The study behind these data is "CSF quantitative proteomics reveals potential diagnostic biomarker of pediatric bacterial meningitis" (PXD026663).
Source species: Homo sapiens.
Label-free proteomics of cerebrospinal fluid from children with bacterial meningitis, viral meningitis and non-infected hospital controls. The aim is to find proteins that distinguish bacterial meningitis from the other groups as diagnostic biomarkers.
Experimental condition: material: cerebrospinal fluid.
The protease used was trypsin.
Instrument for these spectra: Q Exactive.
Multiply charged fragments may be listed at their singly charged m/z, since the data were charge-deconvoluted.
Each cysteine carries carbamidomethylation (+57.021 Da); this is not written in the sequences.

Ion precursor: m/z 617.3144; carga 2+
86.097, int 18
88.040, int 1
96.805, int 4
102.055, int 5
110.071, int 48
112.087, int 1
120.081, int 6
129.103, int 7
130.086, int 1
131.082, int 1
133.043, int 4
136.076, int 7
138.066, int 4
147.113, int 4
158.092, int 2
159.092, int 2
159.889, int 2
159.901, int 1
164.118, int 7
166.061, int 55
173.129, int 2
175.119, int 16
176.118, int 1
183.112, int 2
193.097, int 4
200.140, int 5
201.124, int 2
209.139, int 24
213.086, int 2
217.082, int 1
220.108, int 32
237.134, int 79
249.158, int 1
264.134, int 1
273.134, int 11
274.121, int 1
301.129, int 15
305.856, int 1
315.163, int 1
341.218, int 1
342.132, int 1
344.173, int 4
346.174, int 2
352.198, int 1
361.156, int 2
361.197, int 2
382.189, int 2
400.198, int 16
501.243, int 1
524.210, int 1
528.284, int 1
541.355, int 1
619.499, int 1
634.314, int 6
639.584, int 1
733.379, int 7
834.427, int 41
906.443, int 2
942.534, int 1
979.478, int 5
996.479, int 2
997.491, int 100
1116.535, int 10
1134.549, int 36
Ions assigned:
* 175.119 = y1 +R
* 361.197 = y2 +W
* 634.314 = y4 +CI
* 733.379 = y5 +V
* 834.427 = y6 +T
* 997.491 = y7 +Y
* 1134.549 = y8 +H
* 237.134 = b2 +VH
* 400.198 = b3 +Y
* 501.243 = b4 +T
* 158.092 = y1-NH3
* 344.173 = y2-NH3
* 979.478 = y7-H2O
* 1116.535 = y8-H2O
* 382.189 = b3-H2O
* 209.139 = a2
* 173.129 = internal TV-CO
* 183.112 = internal TV-H2O
* 201.124 = internal TV
* 273.134 = internal HY-CO
* 274.121 = internal CI
* 301.129 = internal HY
* 361.156 = internal TVC
* 86.097 = immonium L/I
* 110.071 = immonium H
* 112.087 = immonium R-NH3
* 133.043 = immonium C(cam)
* 136.076 = immonium Y
* 159.092 = immonium W
Suggested sequence: VHYTVCIWR
Match probability: 99%
PTMs: only the fixed ones | Elemental formula: C57H84N16O13S | Monoisotopic mass: 1232.6124 Da | Precursor error: +1.5 ppm | Bonds covered: 7 of 8 | Order taken from the database: C6-I7